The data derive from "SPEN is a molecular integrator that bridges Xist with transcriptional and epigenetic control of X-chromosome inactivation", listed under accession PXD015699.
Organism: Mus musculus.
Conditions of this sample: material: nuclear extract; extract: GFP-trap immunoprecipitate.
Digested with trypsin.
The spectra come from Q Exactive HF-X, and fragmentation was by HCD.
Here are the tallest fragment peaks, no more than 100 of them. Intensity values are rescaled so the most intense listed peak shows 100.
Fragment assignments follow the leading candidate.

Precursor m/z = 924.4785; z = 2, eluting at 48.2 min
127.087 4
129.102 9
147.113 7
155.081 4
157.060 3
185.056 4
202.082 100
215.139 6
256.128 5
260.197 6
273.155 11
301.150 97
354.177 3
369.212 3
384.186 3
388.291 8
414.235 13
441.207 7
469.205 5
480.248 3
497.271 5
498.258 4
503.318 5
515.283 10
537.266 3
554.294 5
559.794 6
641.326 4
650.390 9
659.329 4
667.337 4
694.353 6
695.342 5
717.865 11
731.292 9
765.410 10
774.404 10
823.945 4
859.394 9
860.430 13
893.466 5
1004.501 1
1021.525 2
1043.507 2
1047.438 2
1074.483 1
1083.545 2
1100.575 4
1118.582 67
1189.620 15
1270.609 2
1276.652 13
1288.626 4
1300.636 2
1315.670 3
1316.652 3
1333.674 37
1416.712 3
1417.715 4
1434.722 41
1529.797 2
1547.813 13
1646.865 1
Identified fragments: y1-H2O = 129.102; y1 = 147.113; b2-NH3 = 185.056; b2 = 202.082; internal-LT = 215.139; internal-SAP = 256.128; y2 = 260.197; a3 = 273.155; b3 = 301.150; internal-PQQ = 354.177; internal-SAPQ = 384.186; y3 = 388.291; b4 = 414.235; internal-PQQD = 469.205; b5-H2O = 497.271; b5-NH3 = 498.258; y4 = 503.318; b5 = 515.283; b6-H2O = 554.294; y9++ = 559.794; b7-H2O = 641.326; y5 = 650.390; b7 = 659.329; y12++ = 667.337; y13++ = 717.865; y6 = 765.410; y14++ = 774.404; y15++ = 823.945; y7 = 893.466; y8-NH3 = 1004.501; y8 = 1021.525; b11 = 1083.545; y9-H2O = 1100.575; y9 = 1118.582; y10 = 1189.620; y11 = 1276.652; y12-H2O = 1315.670; y12-NH3 = 1316.652; y12 = 1333.674; y13-H2O = 1416.712; y13-H2O iso1 = 1417.715; y13 = 1434.722; y14-H2O = 1529.797; y14 = 1547.813; y15 = 1646.865
Match: SNVLTGSAPQQDFDKLK
Certainty: 99%
Formula: C80H130N22O28
Theoretical neutral mass: 1846.9425 Da
Precursor mass error: -0.0 ppm
Bond coverage: 15 of 16
Order not fixed by the main ion series: S1-N2